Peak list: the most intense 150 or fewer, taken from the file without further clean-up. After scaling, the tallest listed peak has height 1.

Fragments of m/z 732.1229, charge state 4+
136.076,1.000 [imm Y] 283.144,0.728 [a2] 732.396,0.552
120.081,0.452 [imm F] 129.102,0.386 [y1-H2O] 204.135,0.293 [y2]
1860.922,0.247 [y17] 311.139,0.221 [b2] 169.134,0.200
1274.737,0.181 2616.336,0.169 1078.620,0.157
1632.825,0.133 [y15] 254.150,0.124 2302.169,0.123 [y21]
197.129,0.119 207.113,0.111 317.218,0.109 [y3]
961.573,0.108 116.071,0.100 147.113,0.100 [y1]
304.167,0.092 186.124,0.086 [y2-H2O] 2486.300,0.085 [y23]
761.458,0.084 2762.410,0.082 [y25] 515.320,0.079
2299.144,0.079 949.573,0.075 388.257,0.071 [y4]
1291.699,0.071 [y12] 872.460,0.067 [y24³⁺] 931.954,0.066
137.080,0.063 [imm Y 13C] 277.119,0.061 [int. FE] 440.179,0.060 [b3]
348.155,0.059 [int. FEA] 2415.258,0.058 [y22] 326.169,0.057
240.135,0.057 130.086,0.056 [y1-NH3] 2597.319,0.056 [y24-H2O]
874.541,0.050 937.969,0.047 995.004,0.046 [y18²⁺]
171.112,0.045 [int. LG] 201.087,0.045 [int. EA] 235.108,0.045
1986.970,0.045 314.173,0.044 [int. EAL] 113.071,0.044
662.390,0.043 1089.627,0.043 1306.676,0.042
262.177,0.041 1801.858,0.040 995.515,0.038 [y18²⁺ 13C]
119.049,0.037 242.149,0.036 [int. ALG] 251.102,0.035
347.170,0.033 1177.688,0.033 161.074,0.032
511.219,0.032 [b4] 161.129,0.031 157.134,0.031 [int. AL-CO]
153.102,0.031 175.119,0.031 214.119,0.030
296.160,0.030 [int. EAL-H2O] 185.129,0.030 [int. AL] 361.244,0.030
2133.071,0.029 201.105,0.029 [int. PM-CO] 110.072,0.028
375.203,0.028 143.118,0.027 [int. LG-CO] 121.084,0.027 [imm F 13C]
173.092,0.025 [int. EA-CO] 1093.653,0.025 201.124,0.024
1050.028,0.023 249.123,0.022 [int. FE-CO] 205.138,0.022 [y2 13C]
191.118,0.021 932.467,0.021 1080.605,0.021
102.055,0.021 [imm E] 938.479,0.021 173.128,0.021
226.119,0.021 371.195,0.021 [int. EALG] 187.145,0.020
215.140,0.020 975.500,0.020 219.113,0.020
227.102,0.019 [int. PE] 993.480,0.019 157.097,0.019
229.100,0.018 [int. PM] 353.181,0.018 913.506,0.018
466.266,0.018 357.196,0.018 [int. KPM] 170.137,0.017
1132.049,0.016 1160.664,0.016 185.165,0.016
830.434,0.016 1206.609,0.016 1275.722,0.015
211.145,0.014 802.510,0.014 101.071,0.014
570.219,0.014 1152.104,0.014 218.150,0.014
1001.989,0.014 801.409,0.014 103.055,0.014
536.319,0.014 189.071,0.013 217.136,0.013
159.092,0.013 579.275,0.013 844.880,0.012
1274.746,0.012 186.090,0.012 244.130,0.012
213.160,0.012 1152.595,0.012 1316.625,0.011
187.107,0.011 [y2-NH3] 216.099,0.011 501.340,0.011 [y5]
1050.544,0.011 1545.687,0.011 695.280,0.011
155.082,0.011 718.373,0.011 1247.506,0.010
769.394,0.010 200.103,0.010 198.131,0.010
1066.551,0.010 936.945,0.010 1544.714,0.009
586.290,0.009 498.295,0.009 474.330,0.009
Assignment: YFEALGLE[+14.0157]KPMPEDGYRGEDIIAIGK [0.85]; or other [0.15]
Mods: methylation on E8; Elemental formula: C133H205N31O41S; Calculated mass: 2924.4630 Da; Mass error: -0.2 ppm; Explained intensity: 56%; Bond coverage: 14 of 25; Source protein: Arginine--tRNA ligase (argS, P46906); Protein positions: 187-212; Protein's organism: Bacillus subtilis; Observed mass: 2924.462 Da

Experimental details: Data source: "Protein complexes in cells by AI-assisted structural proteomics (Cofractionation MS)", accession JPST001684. The sample is from Bacillus subtilis subsp. subtilis str. 168. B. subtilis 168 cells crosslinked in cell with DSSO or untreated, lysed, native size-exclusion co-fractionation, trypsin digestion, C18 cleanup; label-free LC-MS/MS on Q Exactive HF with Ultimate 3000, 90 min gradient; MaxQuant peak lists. Recorded for this sample: strain: 168. Cleavage enzyme: trypsin.